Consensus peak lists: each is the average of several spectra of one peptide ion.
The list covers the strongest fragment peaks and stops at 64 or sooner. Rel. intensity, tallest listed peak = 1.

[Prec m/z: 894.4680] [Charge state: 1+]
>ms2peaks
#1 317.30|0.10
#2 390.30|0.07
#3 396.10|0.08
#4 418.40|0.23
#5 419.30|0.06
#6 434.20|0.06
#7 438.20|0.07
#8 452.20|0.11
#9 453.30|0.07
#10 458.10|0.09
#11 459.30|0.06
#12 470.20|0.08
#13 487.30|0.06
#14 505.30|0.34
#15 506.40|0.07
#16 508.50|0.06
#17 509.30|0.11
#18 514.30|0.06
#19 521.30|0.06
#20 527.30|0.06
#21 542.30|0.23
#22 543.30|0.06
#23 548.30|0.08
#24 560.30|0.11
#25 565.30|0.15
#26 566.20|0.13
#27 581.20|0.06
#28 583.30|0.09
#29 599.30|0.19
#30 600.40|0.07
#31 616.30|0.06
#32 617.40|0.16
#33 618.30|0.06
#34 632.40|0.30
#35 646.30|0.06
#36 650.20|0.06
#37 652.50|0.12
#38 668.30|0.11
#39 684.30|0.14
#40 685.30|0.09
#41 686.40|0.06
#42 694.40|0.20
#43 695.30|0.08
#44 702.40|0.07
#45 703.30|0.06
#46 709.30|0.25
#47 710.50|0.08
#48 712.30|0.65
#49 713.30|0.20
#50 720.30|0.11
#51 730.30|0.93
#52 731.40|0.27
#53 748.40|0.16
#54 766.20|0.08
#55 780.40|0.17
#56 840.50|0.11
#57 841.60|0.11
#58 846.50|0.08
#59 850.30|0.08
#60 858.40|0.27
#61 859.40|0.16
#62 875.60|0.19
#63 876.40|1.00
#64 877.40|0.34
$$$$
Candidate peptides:
* GGAGFSTGLK (prob. 99%)
Modified residues: none | Molecular formula: C39H63N11O13 | Bond coverage: 7 of 9
Interpreted peaks: y3 at 317.30, y4 at 418.40, y4 isotope at 419.30, y5 at 505.30, y5 isotope at 506.40, b7-H2O at 560.30, b8-H2O at 617.40, b8-H2O isotope at 618.30, y6 at 652.50, y7 at 709.30, a9 at 720.30, b9-H2O at 730.30, b9-H2O isotope at 731.40, b9 at 748.40, y8 at 780.40, precursor-H2O at 876.40

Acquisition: The sample analysed here came from Escherichia coli. MS2 fragmentation method: CID. Low-resolution MS/MS; allow 0.5 m/z on fragment masses.